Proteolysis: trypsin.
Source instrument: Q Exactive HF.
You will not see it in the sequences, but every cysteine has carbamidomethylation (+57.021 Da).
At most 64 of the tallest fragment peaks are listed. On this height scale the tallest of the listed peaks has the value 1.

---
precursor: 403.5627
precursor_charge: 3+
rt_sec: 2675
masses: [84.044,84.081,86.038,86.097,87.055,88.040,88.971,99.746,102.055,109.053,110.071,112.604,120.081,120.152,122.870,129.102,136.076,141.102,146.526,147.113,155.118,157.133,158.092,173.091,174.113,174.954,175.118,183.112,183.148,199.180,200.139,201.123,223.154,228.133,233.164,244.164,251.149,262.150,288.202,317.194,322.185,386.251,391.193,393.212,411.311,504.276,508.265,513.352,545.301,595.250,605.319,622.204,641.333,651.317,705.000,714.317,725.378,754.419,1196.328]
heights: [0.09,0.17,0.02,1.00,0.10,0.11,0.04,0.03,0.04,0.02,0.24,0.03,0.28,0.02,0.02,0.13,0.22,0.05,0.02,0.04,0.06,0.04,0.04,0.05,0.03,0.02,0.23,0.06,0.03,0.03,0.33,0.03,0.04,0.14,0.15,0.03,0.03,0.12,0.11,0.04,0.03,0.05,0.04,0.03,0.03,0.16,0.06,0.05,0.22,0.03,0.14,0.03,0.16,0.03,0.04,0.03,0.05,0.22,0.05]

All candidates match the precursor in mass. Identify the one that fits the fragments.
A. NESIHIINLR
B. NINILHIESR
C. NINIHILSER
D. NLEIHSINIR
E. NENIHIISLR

B, peptide NINILHIESR. Matched b and y fragment ions: 2 for A, 7 for B, 5 for C, 3 for D and 2 for E.

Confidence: confident, 99%
Fragment annotation:
immonium E-H2O	84.044
immonium L/I	86.097
a1	87.055
immonium E	102.055
immonium H	110.071
y1-NH3	158.092
y1	175.118
a2	200.139
LH-CO internal	223.154
b2	228.133
LH internal	251.149
y2	262.150
y3	391.193
y4	504.276
y5	641.333
y6	754.419